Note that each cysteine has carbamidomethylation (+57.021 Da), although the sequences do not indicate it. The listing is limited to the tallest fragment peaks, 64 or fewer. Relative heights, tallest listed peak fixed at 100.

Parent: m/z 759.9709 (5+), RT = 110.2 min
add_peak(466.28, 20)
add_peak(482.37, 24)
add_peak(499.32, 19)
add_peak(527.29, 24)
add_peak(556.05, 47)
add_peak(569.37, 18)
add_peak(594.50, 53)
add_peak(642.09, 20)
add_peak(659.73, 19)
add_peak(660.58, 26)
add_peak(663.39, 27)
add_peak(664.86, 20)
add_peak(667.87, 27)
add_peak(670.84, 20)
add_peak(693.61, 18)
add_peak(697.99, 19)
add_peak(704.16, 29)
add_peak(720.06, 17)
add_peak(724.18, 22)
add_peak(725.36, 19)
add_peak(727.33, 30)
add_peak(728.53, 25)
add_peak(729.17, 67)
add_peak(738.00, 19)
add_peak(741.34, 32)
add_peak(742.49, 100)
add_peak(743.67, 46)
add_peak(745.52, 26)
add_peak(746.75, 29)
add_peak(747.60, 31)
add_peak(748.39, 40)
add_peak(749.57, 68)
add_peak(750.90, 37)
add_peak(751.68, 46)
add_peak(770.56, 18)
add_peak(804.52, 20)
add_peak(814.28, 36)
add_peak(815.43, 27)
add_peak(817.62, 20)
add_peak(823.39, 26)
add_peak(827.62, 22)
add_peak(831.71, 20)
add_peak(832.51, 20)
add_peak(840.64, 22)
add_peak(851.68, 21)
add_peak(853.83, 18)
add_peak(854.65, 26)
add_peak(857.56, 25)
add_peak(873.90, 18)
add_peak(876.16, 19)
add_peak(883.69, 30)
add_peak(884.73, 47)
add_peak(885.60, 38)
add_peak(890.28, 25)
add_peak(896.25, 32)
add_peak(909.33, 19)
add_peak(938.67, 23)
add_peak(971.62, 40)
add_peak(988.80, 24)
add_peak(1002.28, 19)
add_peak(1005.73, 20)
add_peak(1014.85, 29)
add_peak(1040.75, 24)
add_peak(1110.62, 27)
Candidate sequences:
- QMPVHYGSQDLHFVTISSPLATQM[Oxidation]PQASGAAYAFK with an M+1 precursor, 0.65
- Q[Deamidated]MPVHYGSQDLHFVTISSPLATQM[Oxidation]PQASGAAYAFK, 0.15
- QMPVHYGSQ[Deamidated]DLHFVTISSPLATQM[Oxidation]PQASGAAYAFK, 0.05
Precursor neutral mass: 3794.818 Da (M+1 peak)
Peak annotations (first sequence): 727.33 y7 | 814.28 y8 | 1110.62 y11 | 556.05 y11^2+ | 884.73 y17^2+ | 971.62 y19^2+

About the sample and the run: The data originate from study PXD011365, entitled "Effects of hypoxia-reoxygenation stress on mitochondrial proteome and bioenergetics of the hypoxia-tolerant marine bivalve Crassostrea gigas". This one is from Magallana gigas. Proteins were digested with trypsin. The fragments were produced by CID. Fragment tolerance: 0.5 m/z.